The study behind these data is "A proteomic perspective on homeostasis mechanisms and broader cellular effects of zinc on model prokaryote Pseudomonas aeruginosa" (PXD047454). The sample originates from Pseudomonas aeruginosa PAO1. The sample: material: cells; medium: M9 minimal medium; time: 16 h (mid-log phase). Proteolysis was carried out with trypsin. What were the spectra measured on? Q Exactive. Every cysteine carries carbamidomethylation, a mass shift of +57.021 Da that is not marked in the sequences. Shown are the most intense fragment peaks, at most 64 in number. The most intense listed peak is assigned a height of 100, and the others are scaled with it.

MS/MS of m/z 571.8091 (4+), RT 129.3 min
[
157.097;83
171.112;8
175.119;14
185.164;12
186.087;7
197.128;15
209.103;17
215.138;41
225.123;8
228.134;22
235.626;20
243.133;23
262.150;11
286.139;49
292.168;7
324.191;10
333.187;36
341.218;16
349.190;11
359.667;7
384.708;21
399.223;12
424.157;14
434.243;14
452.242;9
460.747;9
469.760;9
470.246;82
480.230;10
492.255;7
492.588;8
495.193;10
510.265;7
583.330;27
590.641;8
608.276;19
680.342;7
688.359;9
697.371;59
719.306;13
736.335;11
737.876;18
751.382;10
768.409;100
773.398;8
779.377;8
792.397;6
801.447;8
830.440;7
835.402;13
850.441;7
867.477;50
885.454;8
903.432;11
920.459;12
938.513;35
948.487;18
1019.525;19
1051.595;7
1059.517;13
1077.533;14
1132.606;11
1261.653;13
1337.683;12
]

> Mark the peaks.
157.097 is b2 | 171.112 is internal-AV | 175.119 is y1 | 186.087 is internal-AN | 209.103 is internal-AH | 215.138 is internal-EL-CO | 225.123 is internal-EL-H2O | 228.134 is internal-VQ | 235.626 is y4++ | 243.133 is internal-EL | 262.150 is y2 | 286.139 is b3 | 292.168 is y5++ | 333.187 is y3 | 341.218 is internal-LVQ | 349.190 is y6++ | 384.708 is y7++ | 399.223 is b4 | 424.157 is internal-HGND | 434.243 is y8++ | 469.760 is y9++ | 470.246 is y4 | 492.255 is y14+++ | 492.588 is y14+++ 13C | 583.330 is y5 | 680.342 is y6-NH3 | 697.371 is y6 | 737.876 is y14++ | 751.382 is y7-NH3 | 768.409 is y7 | 773.398 is y15++ | 867.477 is y8 | 885.454 is y17-NH3++ | 938.513 is y9 | 1051.595 is y10 | 1337.683 is y13

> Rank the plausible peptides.
GVELVQLAHGNDLAVANIHASR (prob. 99%)

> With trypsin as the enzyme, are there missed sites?
No, none.

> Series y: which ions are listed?
y1, y2, y3, y4, y5, y6, y7, y8, y9, y10, y13, y14 and y15.

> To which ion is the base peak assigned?
The ion y7 gives the peak at m/z 768.409; it corresponds to the last 7 residues (ANIHASR), charge 1+.

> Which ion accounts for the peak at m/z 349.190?
The signal at m/z 349.190 is annotated y6++: the last 6 residues (NIHASR), charge 2+.